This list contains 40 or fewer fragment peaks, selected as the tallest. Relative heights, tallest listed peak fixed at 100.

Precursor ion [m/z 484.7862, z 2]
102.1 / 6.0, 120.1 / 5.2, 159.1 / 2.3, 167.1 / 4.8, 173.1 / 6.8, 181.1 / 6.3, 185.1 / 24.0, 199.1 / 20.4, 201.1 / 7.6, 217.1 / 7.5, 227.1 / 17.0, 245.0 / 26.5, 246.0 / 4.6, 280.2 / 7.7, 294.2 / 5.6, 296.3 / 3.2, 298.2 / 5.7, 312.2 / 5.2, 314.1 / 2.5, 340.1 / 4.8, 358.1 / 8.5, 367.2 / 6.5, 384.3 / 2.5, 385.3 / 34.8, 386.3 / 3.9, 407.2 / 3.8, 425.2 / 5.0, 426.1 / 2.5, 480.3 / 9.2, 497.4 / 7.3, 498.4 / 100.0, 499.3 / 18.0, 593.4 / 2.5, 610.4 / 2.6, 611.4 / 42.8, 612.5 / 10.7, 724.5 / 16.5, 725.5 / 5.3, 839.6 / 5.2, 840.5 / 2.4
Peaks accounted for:
185.1,y1 +R(+10.01)
298.2,y2 +L
385.3,y3 +S
498.4,y4 +L
611.4,y5 +I
724.5,y6 +L
839.6,y7 +D
245.0,b2 +ED
358.1,b3 +L
167.1,y1-H2O
280.2,y2-H2O
367.2,y3-H2O
480.3,y4-H2O
593.4,y5-H2O
227.1,b2-H2O
340.1,b3-H2O
102.1,a1
217.1,a2
386.3,y3 isotope
499.3,y4 isotope
612.5,y5 isotope
725.5,y6 isotope
840.5,y7 isotope
Match: EDLILSLR(+10.01)
Probability correct: 99%
Error: +0.1 ppm; Matched intensity: 80%; Cleavages seen: 7 of 7; Taxon: Homo sapiens; Precursor neutral mass: 967.558 Da; Stretches of unproven order: none

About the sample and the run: Taxonomy: Homo sapiens. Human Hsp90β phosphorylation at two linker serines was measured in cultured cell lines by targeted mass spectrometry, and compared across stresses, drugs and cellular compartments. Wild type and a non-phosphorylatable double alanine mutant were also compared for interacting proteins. Instrument of acquisition: Orbitrap Fusion. Fragments were measured at unit resolution, so match them within 0.5 m/z.